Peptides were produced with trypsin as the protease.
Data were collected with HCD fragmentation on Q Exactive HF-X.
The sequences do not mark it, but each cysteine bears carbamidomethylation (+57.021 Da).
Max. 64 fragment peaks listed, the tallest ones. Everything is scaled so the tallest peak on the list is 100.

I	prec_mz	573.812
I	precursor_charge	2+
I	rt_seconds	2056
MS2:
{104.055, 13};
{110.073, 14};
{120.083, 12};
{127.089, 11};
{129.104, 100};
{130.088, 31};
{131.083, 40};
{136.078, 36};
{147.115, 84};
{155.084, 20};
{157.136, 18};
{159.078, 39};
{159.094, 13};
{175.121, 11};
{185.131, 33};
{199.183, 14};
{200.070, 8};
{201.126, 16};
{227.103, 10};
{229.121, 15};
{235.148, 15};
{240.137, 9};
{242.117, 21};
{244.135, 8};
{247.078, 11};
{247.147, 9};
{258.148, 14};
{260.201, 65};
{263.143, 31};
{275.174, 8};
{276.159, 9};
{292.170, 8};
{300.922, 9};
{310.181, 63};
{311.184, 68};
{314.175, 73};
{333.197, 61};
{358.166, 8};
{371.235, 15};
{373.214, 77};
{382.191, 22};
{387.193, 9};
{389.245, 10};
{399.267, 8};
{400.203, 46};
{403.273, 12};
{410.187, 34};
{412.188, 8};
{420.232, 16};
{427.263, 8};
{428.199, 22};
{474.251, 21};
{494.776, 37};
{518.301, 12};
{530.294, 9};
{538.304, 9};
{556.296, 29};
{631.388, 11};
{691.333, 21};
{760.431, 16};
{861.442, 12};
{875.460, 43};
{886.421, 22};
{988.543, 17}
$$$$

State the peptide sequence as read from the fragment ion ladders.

The precursor appears at m/z 573.812 with charge 2+; its neutral mass is 1145.609 Da.

y series, read from the C-terminus, starting from water plus a proton (19.018):
y1 147.115: +128.097 = K
y2 275.174: +128.059 = Q
y3 403.273: +128.099 = K
y4 518.301: +115.028 = D
y5 631.388: +113.087 = L/I
y6 760.431: +129.043 = E
y7 875.460: +115.029 = D
y8 988.543: +113.083 = L/I
From the last y ion to the intact peptide (MH+): 158.07 = a gap that could be A + S, or G + T

Start at 1.007 (a proton) and follow the b series from the N-terminus:
b2 159.078: +158.071 = a gap that could be A + S, or G + T
b4 387.193: +228.115 = a gap that could be D + L/I, or E + V

These singly charged ions give only part of the sequence: [158.071]LDELDKQK. Read L as L or I.

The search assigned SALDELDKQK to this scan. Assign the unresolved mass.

The gap of 158.071 is SA, calculated 158.069.
Calculated mass 1145.593 Da; observed 1145.609 Da.

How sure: 99%
Peak assignments:
129.104	y1-H2O
147.115	y1
875.460	y7
131.083	a2
159.078	b2
494.776	y8 2+
130.088	y1-NH3
988.543	y8
760.431	y6
258.148	y2-NH3
403.273	y3
518.301	y4
631.388	y5
530.294	y9 2+
387.193	b4
358.166	int. LDE
275.174	y2